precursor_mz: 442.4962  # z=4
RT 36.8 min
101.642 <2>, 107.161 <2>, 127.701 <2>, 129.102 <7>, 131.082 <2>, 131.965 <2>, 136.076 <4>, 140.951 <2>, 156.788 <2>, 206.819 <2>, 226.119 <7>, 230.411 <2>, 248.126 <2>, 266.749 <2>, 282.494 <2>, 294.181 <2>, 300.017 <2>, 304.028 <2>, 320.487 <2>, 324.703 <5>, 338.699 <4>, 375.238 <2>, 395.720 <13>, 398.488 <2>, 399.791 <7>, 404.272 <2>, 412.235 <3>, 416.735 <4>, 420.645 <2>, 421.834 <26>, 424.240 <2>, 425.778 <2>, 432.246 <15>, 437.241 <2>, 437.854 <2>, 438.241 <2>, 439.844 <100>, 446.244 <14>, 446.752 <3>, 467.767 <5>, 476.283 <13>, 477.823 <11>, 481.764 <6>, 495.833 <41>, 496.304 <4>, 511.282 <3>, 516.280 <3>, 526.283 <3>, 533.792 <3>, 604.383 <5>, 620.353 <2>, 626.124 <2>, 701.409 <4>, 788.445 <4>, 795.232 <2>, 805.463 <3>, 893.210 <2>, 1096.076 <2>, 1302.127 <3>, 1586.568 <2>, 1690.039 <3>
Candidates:
- RRLSYNTASNKTRLS 0.99
Error: +0.5 ppm | Backbone bonds with an ion: 7 of 14 | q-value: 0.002 | Source protein: Large ribosomal subunit protein eL34 (RPL34, P49207) | Protein's organism: Homo sapiens
What each peak is: 136.08 = immonium Y, 294.18 = y5-NH3²⁺, 338.70 = b5²⁺, 375.24 = y3, 395.72 = b6²⁺, 437.24 = b7-H2O²⁺, 438.24 = precursor-NH3⁴⁺, 446.24 = b7²⁺, 476.28 = y4, 481.76 = b8²⁺, 496.30 = b4-NH3, 516.28 = b9-H2O²⁺, 604.38 = y5, 805.46 = y7

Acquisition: The sample was sourced from Homo sapiens. Experimental condition: material: peripheral blood mononuclear cells; clinical group: acute myeloid leukemia; extract: HLA-bound peptides (immunoprecipitation). Undigested sample; no protease applied. The fragments were produced by HCD.